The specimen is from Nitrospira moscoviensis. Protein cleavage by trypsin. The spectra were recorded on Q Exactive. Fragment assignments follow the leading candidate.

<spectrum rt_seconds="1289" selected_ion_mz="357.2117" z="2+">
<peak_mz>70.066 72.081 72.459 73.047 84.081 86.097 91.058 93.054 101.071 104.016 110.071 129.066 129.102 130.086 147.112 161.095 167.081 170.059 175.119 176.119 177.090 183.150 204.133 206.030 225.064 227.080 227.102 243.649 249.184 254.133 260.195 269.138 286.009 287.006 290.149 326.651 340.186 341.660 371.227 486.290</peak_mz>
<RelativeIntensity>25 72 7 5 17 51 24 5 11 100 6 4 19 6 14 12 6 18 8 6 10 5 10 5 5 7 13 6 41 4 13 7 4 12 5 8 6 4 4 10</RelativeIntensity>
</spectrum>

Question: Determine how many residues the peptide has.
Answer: Number of residues: 7.

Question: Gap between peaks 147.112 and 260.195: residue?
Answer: Gap of 113.083 observed, consistent with residue mass 113.084 for leucine or isoleucine (L/I).

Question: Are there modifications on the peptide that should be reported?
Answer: Modifications to report: none.

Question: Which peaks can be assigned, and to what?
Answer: {"y1 +K": 147.112, "y2 +L": 260.195, "y4 +PE": 486.290, "y4^2": 243.649, "b2 +GA": 129.066, "y1-H2O": 129.102, "y1-NH3": 130.086, "y3-H2O": 371.227, "a2": 101.071, "int. PEL": 340.186, "P immonium": 70.066, "V immonium": 72.081, "K-NH3 immonium": 84.081, "L/I immonium": 86.097}

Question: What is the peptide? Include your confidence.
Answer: GAVPELK - fairly high, 85%